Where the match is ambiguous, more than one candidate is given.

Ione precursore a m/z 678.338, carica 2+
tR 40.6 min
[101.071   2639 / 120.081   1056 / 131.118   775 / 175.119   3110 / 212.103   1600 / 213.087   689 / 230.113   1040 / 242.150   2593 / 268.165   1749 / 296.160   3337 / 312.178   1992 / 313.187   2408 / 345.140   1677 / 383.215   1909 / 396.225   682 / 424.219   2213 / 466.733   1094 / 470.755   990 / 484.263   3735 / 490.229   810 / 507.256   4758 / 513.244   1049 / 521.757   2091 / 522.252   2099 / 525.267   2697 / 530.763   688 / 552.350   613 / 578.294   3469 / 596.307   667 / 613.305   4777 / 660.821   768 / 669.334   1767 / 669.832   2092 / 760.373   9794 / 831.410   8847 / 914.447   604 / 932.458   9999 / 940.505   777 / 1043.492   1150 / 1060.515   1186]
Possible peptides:
- [Gln->pyro-Glu]-QALQTAFETAHR - 99%
Modified residues: cyclisation to pyroglutamate on the N-terminus
Molecular formula: C59H90N18O19
Share of listed intensity explained: 92%
Cleavages seen: 9 of 11
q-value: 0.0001
Protein match: Putative OxPP cycle protein OpcA (opcA, P73720)
Precursor neutral mass: 1354.661 Da
Residues whose order the peaks leave open: Q1-L3
Annotated peaks:
[101.071   2639 = imm. Q / 120.081   1056 = imm. F / 131.118   775 = unassigned / 175.119   3110 = y1 / 212.103   1600 = int QT-H2O / 213.087   689 = unassigned / 230.113   1040 = int QT / 242.150   2593 = int LQ / 268.165   1749 = a3 / 296.160   3337 = b3 / 312.178   1992 = y2 / 313.187   2408 = int ALQ / 345.140   1677 = unassigned / 383.215   1909 = y3 / 396.225   682 = a4 / 424.219   2213 = b4 / 466.733   1094 = y8 2+ / 470.755   990 = unassigned / 484.263   3735 = y4 / 490.229   810 = unassigned / 507.256   4758 = b5-H2O / 513.244   1049 = unassigned / 521.757   2091 = y9-H2O 2+ / 522.252   2099 = y9-NH3 2+ / 525.267   2697 = b5 / 530.763   688 = y9 2+ / 552.350   613 = unassigned / 578.294   3469 = b6-H2O / 596.307   667 = b6 / 613.305   4777 = y5 / 660.821   768 = unassigned / 669.334   1767 = prec-H2O 2+ / 669.832   2092 = prec-NH3 2+ / 760.373   9794 = y6 / 831.410   8847 = y7 / 914.447   604 = y8-H2O / 932.458   9999 = y8 / 940.505   777 = unassigned / 1043.492   1150 = y9-NH3 / 1060.515   1186 = y9]

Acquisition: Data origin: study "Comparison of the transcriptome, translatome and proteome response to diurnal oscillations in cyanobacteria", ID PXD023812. Sampled organism(s): Synechocystis sp. PCC 6803 substr. GT-I. Sample conditions: strain: PCC 6803 substrain GT-I; material: cells; medium: BG-11; setting: turbidostat photobioreactor, artificial day-night light regime, 7% CO2. Digest: trypsin. Fragmentation: HCD; instrument: Q Exactive HF.